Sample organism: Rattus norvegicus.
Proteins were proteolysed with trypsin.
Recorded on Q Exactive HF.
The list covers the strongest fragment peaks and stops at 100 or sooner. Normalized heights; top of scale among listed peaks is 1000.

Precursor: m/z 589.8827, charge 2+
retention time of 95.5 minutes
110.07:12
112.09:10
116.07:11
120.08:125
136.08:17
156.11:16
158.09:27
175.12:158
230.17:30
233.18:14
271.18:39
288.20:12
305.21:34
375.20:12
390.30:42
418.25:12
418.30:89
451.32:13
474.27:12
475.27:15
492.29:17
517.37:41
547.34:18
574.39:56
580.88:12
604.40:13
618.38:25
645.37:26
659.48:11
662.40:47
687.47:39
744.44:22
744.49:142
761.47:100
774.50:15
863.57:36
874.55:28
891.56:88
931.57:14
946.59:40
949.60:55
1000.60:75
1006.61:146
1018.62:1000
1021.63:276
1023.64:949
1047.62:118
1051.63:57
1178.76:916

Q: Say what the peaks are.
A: 175.12 is y1 +R, 288.20 is y2 +L, 492.29 is y4 +GF, 662.40 is y6 +GL, 761.47 is y7 +V, 418.30 is b1 +[+304.2071]-I, 517.37 is b2 +V, 574.39 is b3 +G, 687.47 is b4 +L, 744.49 is b5 +G, 891.56 is b6 +F, 158.09 is y1-NH3, 271.18 is y2-NH3, 418.25 is y3-NH3, 475.27 is y4-NH3, 645.37 is y6-NH3, 744.44 is y7-NH3, 390.30 is a1, 659.48 is a4, 863.57 is a6, 580.88 is parent-H2O(2+), 1178.76 is parent, 375.20 is int. GLGF, 112.09 is immonium R-NH3, 120.08 is immonium F, 305.21 is tag ion

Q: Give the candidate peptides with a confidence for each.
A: {"[+304.2071]-IVGLGFLR": "99%"}

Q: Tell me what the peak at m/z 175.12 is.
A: Peak m/z 175.12 -> y1: the last residue (R), charge 1+.

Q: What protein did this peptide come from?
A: G protein-coupled receptor 155 (Predicted), isoform CRA_a (Gpr155, A6HM90), residues 204 to 211.

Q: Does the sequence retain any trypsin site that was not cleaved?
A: Zero.